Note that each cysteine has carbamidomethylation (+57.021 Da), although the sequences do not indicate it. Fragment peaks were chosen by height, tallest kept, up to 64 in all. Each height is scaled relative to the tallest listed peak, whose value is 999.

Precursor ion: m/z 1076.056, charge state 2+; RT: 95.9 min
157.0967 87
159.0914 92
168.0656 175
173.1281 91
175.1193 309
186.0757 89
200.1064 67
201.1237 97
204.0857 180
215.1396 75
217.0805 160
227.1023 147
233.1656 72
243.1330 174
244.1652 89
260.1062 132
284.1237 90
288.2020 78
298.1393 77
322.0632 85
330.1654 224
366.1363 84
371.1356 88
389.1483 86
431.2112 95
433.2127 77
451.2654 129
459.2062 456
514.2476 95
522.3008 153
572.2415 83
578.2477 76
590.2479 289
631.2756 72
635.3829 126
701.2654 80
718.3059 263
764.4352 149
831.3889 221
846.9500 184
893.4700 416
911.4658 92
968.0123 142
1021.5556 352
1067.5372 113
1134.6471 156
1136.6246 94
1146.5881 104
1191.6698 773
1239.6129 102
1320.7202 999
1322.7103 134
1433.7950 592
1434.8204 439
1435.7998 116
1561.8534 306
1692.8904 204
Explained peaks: 175.1193 y1+ +R | 288.2020 y2+ +L | 451.2654 y3+ +Y | 522.3008 y4+ +A | 635.3829 y5+ +L | 764.4352 y6+ +E | 893.4700 y7+ +E | 1021.5556 y8+ +K | 1134.6471 y9+ +L | 1191.6698 y10+ +G | 1320.7202 y11+ +E | 1433.7950 y12+ +I | 1561.8534 y13+ +Q | 1692.8904 y14+ +M | 846.9500 y14++ | 911.4658 y15++ +E | 968.0123 y16++ +L | 217.0805 b2+ +TD | 330.1654 b3+ +L | 459.2062 b4+ +E | 590.2479 b5+ +M | 718.3059 b6+ +Q | 831.3889 b7+ +I | 572.2415 b5-H2O+ | 431.2112 a4+ | 1067.5372 precursor-NH3++ | 215.1396 LE-CO internal | 243.1330 LE internal | 260.1062 MQ internal | 371.1356 EMQ-H2O internal | 389.1483 EMQ internal
Best match: TDLEMQIEGLKEELAYLR
P(correct): 0.99
Modified residues: none; Molecular formula: C94H155N23O32S; Theoretical neutral mass: 2150.0929 Da; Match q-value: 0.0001; Neutral mass: 2150.097 Da; Residues the ladder does not order: T1-D2

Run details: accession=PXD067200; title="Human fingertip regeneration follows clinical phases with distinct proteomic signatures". The biological material was derived from Homo sapiens. The sample: material: wound fluid; clinical group: fingertip amputation wound; treatment: silicone finger cap. Digestion was done with trypsin. The experiment used Q Exactive HF as its mass spectrometer.